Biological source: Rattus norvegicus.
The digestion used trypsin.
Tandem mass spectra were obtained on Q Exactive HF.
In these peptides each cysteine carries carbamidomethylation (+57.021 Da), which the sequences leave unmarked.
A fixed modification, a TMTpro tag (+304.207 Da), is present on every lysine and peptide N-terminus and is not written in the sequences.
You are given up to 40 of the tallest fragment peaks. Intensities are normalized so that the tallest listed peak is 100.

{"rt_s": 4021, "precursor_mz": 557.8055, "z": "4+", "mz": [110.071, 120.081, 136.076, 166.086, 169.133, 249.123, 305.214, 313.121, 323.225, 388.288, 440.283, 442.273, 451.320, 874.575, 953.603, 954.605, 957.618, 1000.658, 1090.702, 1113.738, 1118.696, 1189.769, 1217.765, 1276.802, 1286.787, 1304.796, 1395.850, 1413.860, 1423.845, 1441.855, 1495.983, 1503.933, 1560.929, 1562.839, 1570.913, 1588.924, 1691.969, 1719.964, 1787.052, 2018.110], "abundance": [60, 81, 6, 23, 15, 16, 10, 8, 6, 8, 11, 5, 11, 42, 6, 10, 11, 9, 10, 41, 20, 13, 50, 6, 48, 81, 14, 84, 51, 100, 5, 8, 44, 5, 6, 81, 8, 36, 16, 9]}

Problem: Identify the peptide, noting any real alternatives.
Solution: HKPFVSHFMPVM[Oxidation]F 95%

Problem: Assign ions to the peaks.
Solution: {"110.071": "H immonium", "120.081": "F immonium", "166.086": "y1", "249.123": "y2-CH4SO", "305.214": "whole tag", "313.121": "y2", "442.273": "b1", "874.575": "b2", "954.605": "b3-NH3", "1090.702": "a4", "1118.696": "b4", "1189.769": "a5", "1217.765": "b5", "1276.802": "a6", "1286.787": "b6-H2O", "1304.796": "b6", "1413.860": "a7", "1423.845": "b7-H2O", "1441.855": "b7", "1560.929": "a8", "1570.913": "b8-H2O", "1588.924": "b8", "1691.969": "a9", "1719.964": "b9"}

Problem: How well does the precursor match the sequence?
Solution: Error in ppm: -0.1 (calculated m/z 557.8056).

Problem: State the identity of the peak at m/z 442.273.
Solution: The peak at m/z 442.273 is the ion b1, which here means the first residue (H), charge 1+.

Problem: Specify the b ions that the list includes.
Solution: b1, b2, b4, b5, b6, b7, b8 and b9.

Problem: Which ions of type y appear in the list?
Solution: y1 and y2.